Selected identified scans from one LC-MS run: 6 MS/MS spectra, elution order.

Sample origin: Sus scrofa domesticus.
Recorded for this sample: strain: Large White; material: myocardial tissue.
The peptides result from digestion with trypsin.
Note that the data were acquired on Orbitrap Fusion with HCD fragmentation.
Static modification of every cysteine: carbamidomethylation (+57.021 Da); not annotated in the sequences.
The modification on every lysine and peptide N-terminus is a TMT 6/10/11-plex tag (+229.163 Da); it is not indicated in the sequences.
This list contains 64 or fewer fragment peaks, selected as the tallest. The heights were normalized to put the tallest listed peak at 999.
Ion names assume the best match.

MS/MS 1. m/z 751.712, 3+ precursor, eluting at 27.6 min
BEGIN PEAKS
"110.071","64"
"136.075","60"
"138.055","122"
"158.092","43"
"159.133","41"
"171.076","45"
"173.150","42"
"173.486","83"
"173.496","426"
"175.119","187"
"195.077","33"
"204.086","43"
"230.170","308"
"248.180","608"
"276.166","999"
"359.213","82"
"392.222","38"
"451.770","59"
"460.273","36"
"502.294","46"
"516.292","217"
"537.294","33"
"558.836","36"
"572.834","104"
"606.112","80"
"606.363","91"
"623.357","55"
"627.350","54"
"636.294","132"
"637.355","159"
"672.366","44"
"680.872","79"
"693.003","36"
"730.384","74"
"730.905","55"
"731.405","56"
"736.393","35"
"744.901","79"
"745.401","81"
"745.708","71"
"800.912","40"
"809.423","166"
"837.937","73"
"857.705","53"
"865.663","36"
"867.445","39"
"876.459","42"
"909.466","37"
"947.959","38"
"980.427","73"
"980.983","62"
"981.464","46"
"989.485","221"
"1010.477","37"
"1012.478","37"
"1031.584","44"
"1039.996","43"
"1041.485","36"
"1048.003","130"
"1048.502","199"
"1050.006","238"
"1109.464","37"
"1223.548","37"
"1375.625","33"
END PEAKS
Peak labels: 158.09 = y1-NH3; 175.12 = y1; 230.17 = whole tag; 276.17 = y2; 359.21 = b1; 451.77 = b4²⁺; 516.29 = b5²⁺; 572.83 = b6²⁺; 636.29 = y6; 637.36 = b7²⁺; 680.87 = b8²⁺; 736.39 = b9-NH3²⁺; 744.90 = b9²⁺; 745.40 = b9²⁺ isotope; 745.71 = p-H2O³⁺; 800.91 = b10-NH3²⁺; 809.42 = b10²⁺; 837.94 = b11²⁺; 947.96 = y15²⁺; 980.43 = y9; 989.49 = b14²⁺; 1031.58 = b5; 1109.46 = y10
Peptide: EGKEELESQEGTSDTR (near certain)

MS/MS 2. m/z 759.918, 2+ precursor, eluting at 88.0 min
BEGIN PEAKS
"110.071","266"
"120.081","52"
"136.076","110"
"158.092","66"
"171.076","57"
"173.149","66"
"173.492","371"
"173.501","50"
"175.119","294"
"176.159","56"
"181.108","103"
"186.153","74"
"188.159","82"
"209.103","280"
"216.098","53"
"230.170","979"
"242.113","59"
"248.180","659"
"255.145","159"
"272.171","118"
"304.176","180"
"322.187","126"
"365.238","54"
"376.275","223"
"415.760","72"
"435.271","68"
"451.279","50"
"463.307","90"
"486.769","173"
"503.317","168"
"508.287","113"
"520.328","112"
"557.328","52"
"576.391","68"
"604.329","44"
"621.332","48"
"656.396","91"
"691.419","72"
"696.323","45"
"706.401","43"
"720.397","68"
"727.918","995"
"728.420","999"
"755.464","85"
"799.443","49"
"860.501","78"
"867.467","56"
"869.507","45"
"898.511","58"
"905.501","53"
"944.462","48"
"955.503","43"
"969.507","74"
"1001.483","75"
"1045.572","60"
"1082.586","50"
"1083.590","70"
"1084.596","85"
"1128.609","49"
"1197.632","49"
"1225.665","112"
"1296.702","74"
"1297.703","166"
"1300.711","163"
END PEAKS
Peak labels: 120.08 = immonium F; 158.09 = y1-NH3; 175.12 = y1; 230.17 = whole tag; 255.15 = y2-NH3; 272.17 = y2; 557.33 = b3-CH4SO; 621.33 = b3; 656.40 = b4-CH4SO; 720.40 = b4; 727.92 = p-CH4SO²⁺; 728.42 = p-CH4SO²⁺ isotope; 755.46 = b5-CH4SO; 799.44 = y7; 869.51 = b6-CH4SO; 898.51 = y8; 1045.57 = y9; 1084.60 = b8-CH4SO; 1128.61 = y10-CH4SO
Peptide: PM[+15.9949]FVVNTNVPR (very likely)

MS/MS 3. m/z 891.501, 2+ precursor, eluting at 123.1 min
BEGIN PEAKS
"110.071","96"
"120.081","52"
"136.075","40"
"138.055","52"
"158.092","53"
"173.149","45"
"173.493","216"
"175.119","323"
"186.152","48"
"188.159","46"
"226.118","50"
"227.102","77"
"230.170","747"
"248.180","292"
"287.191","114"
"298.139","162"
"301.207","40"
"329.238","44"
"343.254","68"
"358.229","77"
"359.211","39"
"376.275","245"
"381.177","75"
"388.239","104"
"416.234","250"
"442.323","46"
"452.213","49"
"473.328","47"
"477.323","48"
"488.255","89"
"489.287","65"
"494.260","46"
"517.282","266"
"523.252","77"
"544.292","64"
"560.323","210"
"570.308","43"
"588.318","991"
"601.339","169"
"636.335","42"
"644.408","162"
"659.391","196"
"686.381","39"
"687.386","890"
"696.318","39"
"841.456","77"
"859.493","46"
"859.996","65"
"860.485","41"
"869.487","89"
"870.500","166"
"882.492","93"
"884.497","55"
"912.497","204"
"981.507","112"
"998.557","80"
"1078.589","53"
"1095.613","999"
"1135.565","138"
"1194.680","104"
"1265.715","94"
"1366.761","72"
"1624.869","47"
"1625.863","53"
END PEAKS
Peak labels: 158.09 = y1-NH3; 175.12 = y1; 226.12 = internal-PGA; 227.10 = internal-PE; 230.17 = whole tag; 287.19 = b1; 298.14 = internal-APE; 388.24 = a2; 416.23 = b2; 452.21 = internal-PGAPE; 489.29 = a3; 517.28 = b3; 523.25 = internal-PGAPEA; 560.32 = a4; 570.31 = b4-H2O; 588.32 = b4; 644.41 = y6; 659.39 = a5; 687.39 = b5; 841.46 = b7; 870.50 = y8; 882.49 = p-H2O²⁺; 884.50 = a8; 912.50 = b8; 998.56 = y10; 1078.59 = y11-NH3; 1095.61 = y11; 1194.68 = y12; 1265.72 = y13; 1366.76 = y14
Peptide: GETAVPGAPEALTALR (near certain)

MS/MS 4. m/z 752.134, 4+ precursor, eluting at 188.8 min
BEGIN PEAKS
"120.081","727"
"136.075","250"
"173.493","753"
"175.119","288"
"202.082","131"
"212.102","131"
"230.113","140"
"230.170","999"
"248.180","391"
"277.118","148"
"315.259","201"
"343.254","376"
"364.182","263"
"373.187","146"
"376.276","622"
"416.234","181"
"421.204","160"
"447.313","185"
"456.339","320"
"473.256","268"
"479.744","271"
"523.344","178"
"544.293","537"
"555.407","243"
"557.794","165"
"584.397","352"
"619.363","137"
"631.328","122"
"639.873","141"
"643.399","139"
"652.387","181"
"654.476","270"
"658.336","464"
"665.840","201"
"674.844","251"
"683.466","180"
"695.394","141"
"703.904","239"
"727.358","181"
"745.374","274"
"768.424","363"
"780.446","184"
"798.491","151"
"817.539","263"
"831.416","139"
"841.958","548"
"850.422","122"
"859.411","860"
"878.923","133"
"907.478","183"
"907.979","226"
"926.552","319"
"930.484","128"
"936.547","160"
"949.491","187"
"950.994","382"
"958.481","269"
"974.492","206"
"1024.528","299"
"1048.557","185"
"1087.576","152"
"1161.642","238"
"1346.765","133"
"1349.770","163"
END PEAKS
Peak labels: 120.08 = immonium F; 230.17 = whole tag; 376.28 = y1; 523.34 = y2; 557.79 = b9²⁺; 631.33 = b10²⁺; 652.39 = y3; 665.84 = b11-H2O²⁺; 674.84 = b11²⁺; 780.45 = y4
Peptide: RADGANSNVFSMFEQTQIQEFK (very likely)

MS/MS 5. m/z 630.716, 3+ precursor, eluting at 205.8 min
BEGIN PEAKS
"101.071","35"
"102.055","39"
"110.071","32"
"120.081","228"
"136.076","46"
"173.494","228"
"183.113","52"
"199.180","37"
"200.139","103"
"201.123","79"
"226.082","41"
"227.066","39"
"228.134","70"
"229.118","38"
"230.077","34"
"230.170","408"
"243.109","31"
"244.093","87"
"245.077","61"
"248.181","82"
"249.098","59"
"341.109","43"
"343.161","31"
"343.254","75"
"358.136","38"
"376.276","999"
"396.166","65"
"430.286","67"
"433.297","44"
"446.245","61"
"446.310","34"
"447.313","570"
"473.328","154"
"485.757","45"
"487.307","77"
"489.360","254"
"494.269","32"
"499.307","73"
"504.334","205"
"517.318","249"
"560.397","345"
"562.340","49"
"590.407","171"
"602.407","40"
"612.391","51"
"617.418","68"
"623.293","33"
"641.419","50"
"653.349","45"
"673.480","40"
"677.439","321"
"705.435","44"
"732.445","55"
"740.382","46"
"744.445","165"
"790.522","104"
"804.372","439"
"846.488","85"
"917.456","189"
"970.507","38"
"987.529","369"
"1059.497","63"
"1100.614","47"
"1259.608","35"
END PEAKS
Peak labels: 101.07 = immonium Q; 230.17 = whole tag; 343.25 = b1; 358.14 = internal-NQD; 376.28 = y1; 430.29 = b2; 489.36 = y2; 499.31 = b3-H2O; 517.32 = b3; 590.41 = y3; 612.39 = b4-H2O; 677.44 = y4; 744.45 = b5; 790.52 = y5; 970.51 = b7-NH3; 987.53 = b7; 1100.61 = b8
Peptide: LSSLNQDLLSTLK (near certain)

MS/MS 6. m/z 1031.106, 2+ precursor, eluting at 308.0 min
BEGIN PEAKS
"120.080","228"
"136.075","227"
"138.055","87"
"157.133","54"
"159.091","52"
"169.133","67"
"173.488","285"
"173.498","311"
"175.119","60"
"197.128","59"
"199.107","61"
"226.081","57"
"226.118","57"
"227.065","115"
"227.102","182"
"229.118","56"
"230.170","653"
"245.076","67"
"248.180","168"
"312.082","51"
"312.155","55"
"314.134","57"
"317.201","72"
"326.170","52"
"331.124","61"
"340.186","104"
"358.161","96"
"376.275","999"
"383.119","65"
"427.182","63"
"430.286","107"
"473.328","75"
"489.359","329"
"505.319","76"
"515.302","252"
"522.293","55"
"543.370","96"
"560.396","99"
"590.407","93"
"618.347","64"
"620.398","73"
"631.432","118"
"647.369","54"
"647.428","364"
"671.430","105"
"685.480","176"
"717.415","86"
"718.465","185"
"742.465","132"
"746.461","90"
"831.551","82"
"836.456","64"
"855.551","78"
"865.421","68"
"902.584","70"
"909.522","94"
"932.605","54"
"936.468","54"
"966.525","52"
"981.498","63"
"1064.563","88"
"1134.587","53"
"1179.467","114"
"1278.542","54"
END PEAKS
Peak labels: 230.17 = whole tag; 317.20 = b1; 376.28 = y1; 430.29 = b2; 489.36 = y2; 543.37 = b3; 620.40 = y3; 671.43 = b4; 717.42 = y4-H2O; 742.47 = b5; 855.55 = b6
Peptide: SLLQAILQTEDMLK (near certain)